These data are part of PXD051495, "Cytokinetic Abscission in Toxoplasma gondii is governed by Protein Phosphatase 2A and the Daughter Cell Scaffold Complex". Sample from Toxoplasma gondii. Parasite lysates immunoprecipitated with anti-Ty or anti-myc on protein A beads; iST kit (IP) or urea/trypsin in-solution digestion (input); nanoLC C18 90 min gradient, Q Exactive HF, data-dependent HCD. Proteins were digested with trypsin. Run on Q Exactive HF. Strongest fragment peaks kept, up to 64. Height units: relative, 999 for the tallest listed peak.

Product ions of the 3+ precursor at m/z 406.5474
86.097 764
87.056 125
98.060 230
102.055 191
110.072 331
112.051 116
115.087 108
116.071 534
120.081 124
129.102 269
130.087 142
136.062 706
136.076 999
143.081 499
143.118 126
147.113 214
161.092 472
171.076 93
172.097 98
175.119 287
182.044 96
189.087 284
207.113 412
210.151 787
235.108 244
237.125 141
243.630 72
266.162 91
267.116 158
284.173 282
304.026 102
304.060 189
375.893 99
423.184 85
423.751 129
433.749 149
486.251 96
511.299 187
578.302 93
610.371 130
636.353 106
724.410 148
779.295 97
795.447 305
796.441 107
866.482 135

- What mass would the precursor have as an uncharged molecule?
  Take the m/z, subtract 1.00728, multiply what remains by 3, and you get 1216.620 Da.

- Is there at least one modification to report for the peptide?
  No.

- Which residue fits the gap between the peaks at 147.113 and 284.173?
  The residue mass of histidine (H) is 137.059, which matches the gap of 137.060.

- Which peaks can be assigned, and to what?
  y1 = 147.113, y2 = 284.173, y4 = 511.299, y5 = 610.371, y6 = 724.410, y7 = 795.447, y8 = 866.482, y8++ = 433.749, b2 = 189.087, b4 = 423.184, y1-H2O = 129.102, y1-NH3 = 130.087, y2-H2O = 266.162, b2-H2O = 171.076, a2 = 161.092, internal AA-CO = 115.087, internal AA = 143.081, internal YA-CO = 207.113, internal YA = 235.108, imm L/I = 86.097, imm N = 87.056, imm H = 110.072, imm Y = 136.076

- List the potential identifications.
  STYAANVNIHK
P(correct): 99%

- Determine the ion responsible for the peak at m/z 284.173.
  m/z 284.173 is due to y2, that is, the last 2 residues (HK), charge 1+.

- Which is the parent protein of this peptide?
  WD domain, G-beta repeat-containing protein (TGME49_311400, S8GCI0), residues 1464 to 1474.

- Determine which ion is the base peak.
  m/z 136.076, ion imm Y, the immonium ion of tyrosine.

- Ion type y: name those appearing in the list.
  y1, y2, y4, y5, y6, y7 and y8.